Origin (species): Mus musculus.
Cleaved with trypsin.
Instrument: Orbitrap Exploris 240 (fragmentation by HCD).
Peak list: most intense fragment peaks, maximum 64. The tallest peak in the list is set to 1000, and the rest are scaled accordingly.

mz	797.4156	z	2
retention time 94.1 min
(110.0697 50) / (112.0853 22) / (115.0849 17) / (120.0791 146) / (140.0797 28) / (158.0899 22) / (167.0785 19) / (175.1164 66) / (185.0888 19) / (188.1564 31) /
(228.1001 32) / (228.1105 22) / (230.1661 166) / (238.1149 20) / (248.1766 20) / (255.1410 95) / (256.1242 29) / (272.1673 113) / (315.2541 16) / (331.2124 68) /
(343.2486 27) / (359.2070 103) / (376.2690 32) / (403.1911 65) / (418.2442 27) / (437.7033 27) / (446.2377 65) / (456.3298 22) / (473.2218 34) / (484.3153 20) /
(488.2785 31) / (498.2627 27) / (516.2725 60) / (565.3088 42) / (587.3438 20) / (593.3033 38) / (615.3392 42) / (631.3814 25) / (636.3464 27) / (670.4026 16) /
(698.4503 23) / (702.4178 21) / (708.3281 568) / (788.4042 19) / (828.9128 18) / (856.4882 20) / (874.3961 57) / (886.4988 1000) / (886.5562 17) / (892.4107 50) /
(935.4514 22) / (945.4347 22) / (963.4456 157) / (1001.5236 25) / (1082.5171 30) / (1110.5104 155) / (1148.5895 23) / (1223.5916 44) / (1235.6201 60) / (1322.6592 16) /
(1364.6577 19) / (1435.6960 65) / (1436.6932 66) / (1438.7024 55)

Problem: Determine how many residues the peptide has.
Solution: 12 residues long.

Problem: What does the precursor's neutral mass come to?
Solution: The m/z less the proton mass (1.00728), all multiplied by 2, is 1592.817 Da.

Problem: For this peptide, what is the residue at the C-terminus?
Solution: It is arginine (R).

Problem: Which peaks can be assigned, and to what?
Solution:
y1 +R	175.1164
y2 +P	272.1673
y4 +LV	484.3153
y5 +F	631.3814
y6 +A	702.4178
y8 +PS	886.4988
y9 +D	1001.5236
y10 +F	1148.5895
y11 +S	1235.6201
b1 +(tmt)-E	359.2070
b2 +S	446.2377
b3 +F	593.3033
b4 +D	708.3281
b6 +PS	892.4107
b7 +A	963.4456
b8 +F	1110.5104
b9 +L	1223.5916
b10 +V	1322.6592
y1-NH3	158.0899
y2-NH3	255.1410
b6-H2O	874.3961
b7-H2O	945.4347
a1	331.2124
a2	418.2442
a3	565.3088
a7	935.4514
a8	1082.5171
parent-H2O++	788.4042
internal-PS-H2O	167.0785
internal-PS	185.0888
internal-PSA-H2O	238.1149
internal-PSA	256.1242
internal-PSAF	403.1911
internal-PSAFL	516.2725
internal-PSAFLV	615.3392
imm. R-NH3	112.0853
imm. F	120.0791
whole tag	230.1661

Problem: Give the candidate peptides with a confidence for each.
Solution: (tmt)-ESFDPSAFLVPR
Confidence in the match: 99%

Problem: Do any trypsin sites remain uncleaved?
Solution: No, none.

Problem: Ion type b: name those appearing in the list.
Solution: b1, b2, b3, b4, b6, b7, b8, b9 and b10.

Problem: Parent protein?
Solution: Ubiquitin carboxyl-terminal hydrolase 32 (Usp32, F8VPZ3), residues 1304 to 1315.

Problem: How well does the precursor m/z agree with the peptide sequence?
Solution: theoretical_mz=797.4274; error=-14.7 ppm.